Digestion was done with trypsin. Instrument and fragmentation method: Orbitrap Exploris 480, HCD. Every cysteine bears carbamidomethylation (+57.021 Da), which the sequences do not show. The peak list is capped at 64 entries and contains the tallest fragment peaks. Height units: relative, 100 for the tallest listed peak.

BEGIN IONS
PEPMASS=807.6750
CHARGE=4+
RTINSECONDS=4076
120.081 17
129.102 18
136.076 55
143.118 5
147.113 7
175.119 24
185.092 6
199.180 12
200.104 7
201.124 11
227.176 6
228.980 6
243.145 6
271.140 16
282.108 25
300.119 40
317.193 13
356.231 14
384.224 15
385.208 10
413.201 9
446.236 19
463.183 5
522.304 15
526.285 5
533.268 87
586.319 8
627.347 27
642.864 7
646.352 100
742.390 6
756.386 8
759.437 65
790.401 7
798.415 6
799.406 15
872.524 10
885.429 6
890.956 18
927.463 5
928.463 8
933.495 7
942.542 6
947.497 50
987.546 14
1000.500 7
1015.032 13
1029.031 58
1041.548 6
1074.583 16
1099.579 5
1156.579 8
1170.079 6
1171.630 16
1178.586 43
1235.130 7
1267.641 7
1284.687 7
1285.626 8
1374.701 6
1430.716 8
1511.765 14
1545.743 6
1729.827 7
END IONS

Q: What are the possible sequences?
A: AGAALKDPEFVQFHPTALYPSDILISEAAR (0.99)

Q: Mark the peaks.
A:
F immonium 120.081
Y immonium 136.076
y(1) 175.119
int PS 185.092
int IL-CO 199.180
b(3) 200.104
int IS 201.124
int IL 227.176
a(4) 243.145
b(4) 271.140
int PSD-H2O 282.108
int PSD 300.119
y(3) 317.193
a(5) 356.231
b(5) 384.224
int PSDI 413.201
y(4) 446.236
int YPSD 463.183
int PSDIL 526.285
y(5) 533.268
y(11)²⁺ 586.319
b(7) 627.347
y(6) 646.352
b(14)²⁺ 756.386
y(7) 759.437
y(8) 872.524
b(17)²⁺ 890.956
b(18)²⁺ 947.497
y(9) 987.546
b(19)²⁺ 1029.031
y(10) 1074.583
b(11) 1099.579
b(22)-NH3²⁺ 1170.079
y(11) 1171.630
b(22)²⁺ 1178.586
b(23)²⁺ 1235.130
b(13) 1374.701
b(14) 1511.765